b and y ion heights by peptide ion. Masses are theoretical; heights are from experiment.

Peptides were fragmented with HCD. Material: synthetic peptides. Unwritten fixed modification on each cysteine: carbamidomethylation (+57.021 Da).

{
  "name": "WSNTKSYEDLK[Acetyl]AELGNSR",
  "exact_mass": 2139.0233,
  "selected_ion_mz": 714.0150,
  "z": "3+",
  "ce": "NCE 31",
  "mz_values": [175.119, 262.151, 274.119, 376.194, 433.215, 458.746, 546.299, 556.238, 617.304, 675.342, 697.833, 704.336, 733.352, 746.379, 867.400, 916.485, 933.963, 996.442, 1029.569, 1111.469, 1144.596, 1224.553, 1523.734],
  "intensity_values": [5, 5, 3, 5, 46, 6, 40, 3, 4, 49, 3, 4, 1, 100, 1, 26, 2, 4, 3, 15, 4, 15, 2],
  "annotation": ["y1", "y2", "b2", "y3", "y4", "y8 2+", "y5", "b9 2+", "b5", "y6", "b11 2+", "b6", "b12 2+", "y7", "b7", "y8", "y16 2+", "b8", "y9", "b9", "y10", "b10", "y13"]
}

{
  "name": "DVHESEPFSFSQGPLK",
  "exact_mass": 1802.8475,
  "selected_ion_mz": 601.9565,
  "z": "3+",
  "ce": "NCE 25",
  "mz_values": [147.113, 215.103, 260.197, 315.184, 349.143, 352.162, 357.250, 388.719, 397.669, 414.271, 432.235, 471.204, 481.204, 514.720, 542.330, 554.295, 568.236, 588.254, 629.362, 631.770, 697.279, 724.310, 772.836, 776.430, 794.332, 863.462, 941.400, 1028.432, 1107.583, 1175.500],
  "intensity_values": [16, 2, 3, 4, 5, 6, 8, 23, 100, 27, 19, 21, 10, 33, 17, 40, 9, 3, 82, 5, 81, 3, 1, 55, 22, 95, 23, 11, 1, 1],
  "annotation": ["y1", "b2", "y2", "y6 2+", "b6 2+", "b3", "y3", "y7 2+", "b7 2+", "y4", "y8 2+", "b8 2+", "b4", "b9 2+", "y5", "y10 2+", "b5", "b10 2+", "y6", "b11 2+", "b6", "b13 2+", "b14 2+", "y7", "b7", "y8", "b8", "b9", "y10", "b10"]
}

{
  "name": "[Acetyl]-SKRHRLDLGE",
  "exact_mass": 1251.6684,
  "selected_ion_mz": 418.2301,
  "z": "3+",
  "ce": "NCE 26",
  "mz_values": [148.060, 205.082, 318.166, 354.207, 468.262, 524.804, 553.315, 562.320],
  "intensity_values": [28, 13, 1, 2, 70, 27, 100, 6],
  "annotation": ["y1", "y2", "y3", "b5 2+", "b7 2+", "b8 2+", "b9 2+", "y9 2+"]
}

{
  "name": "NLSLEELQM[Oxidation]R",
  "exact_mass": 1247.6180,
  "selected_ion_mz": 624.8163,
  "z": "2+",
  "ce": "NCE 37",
  "mz_values": [175.119, 228.134, 315.166, 322.154, 450.213, 563.297, 692.340, 821.382, 934.466, 1021.498],
  "intensity_values": [56, 100, 20, 13, 18, 22, 31, 47, 22, 56],
  "annotation": ["y1", "b2", "b3", "y2", "y3", "y4", "y5", "y6", "y7", "y8"]
}

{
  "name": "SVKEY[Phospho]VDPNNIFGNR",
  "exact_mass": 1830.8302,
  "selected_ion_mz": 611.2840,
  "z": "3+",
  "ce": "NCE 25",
  "mz_values": [175.119, 346.183, 451.189, 466.241, 493.252, 523.754, 556.737, 606.336, 613.758, 670.300, 687.275, 720.379, 786.343, 834.422, 901.370, 931.474, 998.423, 1226.509],
  "intensity_values": [3, 24, 3, 26, 100, 3, 3, 20, 36, 15, 6, 14, 10, 2, 54, 2, 2, 13],
  "annotation": ["y1", "y3", "b7 2+", "y8 2+", "y4", "y9 2+", "b9 2+", "y5", "b10 2+", "b11 2+", "b5", "y6", "b6", "y7", "b7", "y8", "b8", "b10"]
}

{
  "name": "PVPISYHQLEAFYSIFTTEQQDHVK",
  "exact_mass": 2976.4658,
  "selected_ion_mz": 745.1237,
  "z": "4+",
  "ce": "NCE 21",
  "mz_values": [197.128, 857.743, 895.438, 927.789, 1085.522],
  "intensity_values": [28, 2, 1, 100, 1],
  "annotation": ["b2", "y21 3+", "y22 3+", "y23 3+", "y9"]
}

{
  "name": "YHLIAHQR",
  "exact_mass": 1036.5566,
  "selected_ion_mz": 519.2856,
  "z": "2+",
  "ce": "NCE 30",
  "mz_values": [175.119, 301.130, 303.178, 369.224, 414.214, 437.754, 440.236, 511.274, 527.298, 624.358, 737.442, 874.501],
  "intensity_values": [6, 74, 8, 1, 34, 40, 9, 27, 4, 48, 100, 1],
  "annotation": ["y1", "b2", "y2", "y6 2+", "b3", "y7 2+", "y3", "y4", "b4", "y5", "y6", "y7"]
}

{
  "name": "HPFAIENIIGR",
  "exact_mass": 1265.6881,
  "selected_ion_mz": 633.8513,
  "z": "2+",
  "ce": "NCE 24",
  "mz_values": [175.119, 232.140, 235.119, 345.224, 382.187, 453.224, 565.322, 566.309, 572.352, 701.394, 814.478, 885.515, 1032.584, 1129.636],
  "intensity_values": [1, 2, 70, 1, 2, 2, 100, 1, 4, 6, 5, 16, 50, 17],
  "annotation": ["y1", "y2", "b2", "y3", "b3", "b4", "y10 2+", "b5", "y5", "y6", "y7", "y8", "y9", "y10"]
}

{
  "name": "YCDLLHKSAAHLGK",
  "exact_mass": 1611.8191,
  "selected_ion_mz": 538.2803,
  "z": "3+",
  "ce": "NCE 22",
  "mz_values": [147.113, 204.134, 317.218, 324.101, 406.243, 439.128, 465.729, 474.772, 509.245, 531.314, 544.763, 587.856, 596.352, 645.370, 648.811, 683.383, 705.353, 725.385, 733.864, 802.355],
  "intensity_values": [4, 3, 3, 33, 11, 9, 20, 13, 3, 10, 3, 13, 3, 100, 11, 18, 4, 60, 4, 3],
  "annotation": ["y1", "y2", "y3", "b2", "y8 2+", "b3", "b7 2+", "y9 2+", "b8 2+", "y10 2+", "b9 2+", "y11 2+", "y6", "y12 2+", "b11 2+", "y7", "b12 2+", "y13 2+", "b13 2+", "b6"]
}

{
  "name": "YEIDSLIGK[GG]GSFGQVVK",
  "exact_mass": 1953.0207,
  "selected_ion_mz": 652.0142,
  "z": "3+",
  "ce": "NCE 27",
  "mz_values": [147.113, 173.128, 246.181, 293.113, 345.250, 406.197, 473.308, 521.224, 530.330, 532.298, 560.809, 567.295, 608.256, 617.351, 673.893, 677.398, 717.409, 721.340, 764.430, 774.923, 821.452, 831.465, 834.424, 891.446, 895.986, 1063.589, 1120.611, 1233.695],
  "intensity_values": [8, 1, 9, 78, 4, 6, 2, 4, 12, 12, 38, 1, 6, 23, 7, 13, 16, 12, 14, 44, 63, 100, 6, 3, 23, 7, 44, 8],
  "annotation": ["y1", "y3 2+", "y2", "b2", "y3", "b3", "y4", "b4", "y5", "y9 2+", "y10 2+", "b9 2+", "b5", "y11 2+", "y12 2+", "y6", "y13 2+", "b6", "y7", "y14 2+", "y8", "y15 2+", "b7", "b8", "y16 2+", "y9", "y10", "y11"]
}

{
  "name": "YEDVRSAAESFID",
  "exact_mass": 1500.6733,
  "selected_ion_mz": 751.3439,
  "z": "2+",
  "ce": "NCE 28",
  "mz_values": [134.045, 247.129, 293.113, 394.197, 408.140, 446.712, 481.229, 511.233, 554.749, 605.291, 610.272, 628.283, 663.310, 684.825, 750.342, 821.379, 892.416, 995.479, 1021.458, 1094.548, 1108.491, 1209.575, 1255.559, 1338.617],
  "intensity_values": [2, 59, 12, 5, 7, 3, 4, 12, 33, 18, 4, 13, 7, 3, 2, 9, 11, 3, 26, 2, 41, 6, 100, 2],
  "annotation": ["y1", "y2", "b2", "y3", "b3", "b8 2+", "y4", "b9 2+", "b10 2+", "y11 2+", "y5", "b11 2+", "b5", "b12 2+", "b6", "b7", "b8", "y9", "b9", "y10", "b10", "y11", "b11", "y12"]
}